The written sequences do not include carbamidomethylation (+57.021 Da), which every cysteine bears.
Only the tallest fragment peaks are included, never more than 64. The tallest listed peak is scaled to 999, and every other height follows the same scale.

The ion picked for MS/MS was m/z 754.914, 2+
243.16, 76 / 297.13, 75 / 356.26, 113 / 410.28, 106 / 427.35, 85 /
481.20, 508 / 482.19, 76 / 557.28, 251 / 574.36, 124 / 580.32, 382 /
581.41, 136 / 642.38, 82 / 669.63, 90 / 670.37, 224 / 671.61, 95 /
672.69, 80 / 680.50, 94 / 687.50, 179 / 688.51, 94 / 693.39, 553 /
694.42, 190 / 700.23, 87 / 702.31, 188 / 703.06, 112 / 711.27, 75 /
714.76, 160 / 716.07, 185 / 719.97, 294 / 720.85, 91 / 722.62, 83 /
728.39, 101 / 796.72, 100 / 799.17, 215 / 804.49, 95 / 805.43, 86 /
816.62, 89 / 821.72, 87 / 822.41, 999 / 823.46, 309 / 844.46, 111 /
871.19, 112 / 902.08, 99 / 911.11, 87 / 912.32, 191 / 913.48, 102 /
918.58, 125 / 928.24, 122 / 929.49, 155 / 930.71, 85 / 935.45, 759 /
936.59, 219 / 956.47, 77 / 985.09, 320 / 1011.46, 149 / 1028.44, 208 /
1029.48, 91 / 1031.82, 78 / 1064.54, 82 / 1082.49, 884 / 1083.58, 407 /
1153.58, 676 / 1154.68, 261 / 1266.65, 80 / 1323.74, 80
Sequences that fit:
1) NAGLAFIELVNEGR(+6) (99%)
Modified residues: a heavy SILAC label on R14
Elemental formula: C60[13C]6H107N19O21
Matched intensity: 64%
Species: Homo sapiens
Measured neutral mass: 1507.813 Da
Residues whose order the peaks leave open: N1-A2, N11-R14
Fragment assignments: y4 481.20, y5 580.32, y6 693.39, y7 822.41, y8 935.45, y9 1082.49, y10 1153.58, y11 1266.65, y12 1323.74, b3 243.16, b4 356.26, b6 574.36, b9 929.49, b10 1028.44, y9-H2O 1064.54, b6-NH3 557.28, b7-NH3 670.37, b10-NH3 1011.46, y4 iso1 482.19, y5 iso1 581.41, y6 iso1 694.42, y7 iso1 823.46, y8 iso1 936.59, b10 iso1 1029.48, y9 iso1 1083.58, y10 iso1 1154.68

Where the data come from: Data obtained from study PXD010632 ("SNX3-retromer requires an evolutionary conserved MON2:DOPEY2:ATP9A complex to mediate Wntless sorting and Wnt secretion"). The sample under study is from Homo sapiens. Sample details: strain: RPE-1; material: cell lysate; extract: GFP nanotrap immunoprecipitation; silac channels: GFP (light), GFP-SNX3 (medium), GFP-SNX12 (heavy). The digest was prepared with trypsin. Fragmentation was carried out by CID, with LTQ Orbitrap Velos as the instrument. The fragment scans are low resolution (about ±0.5 m/z).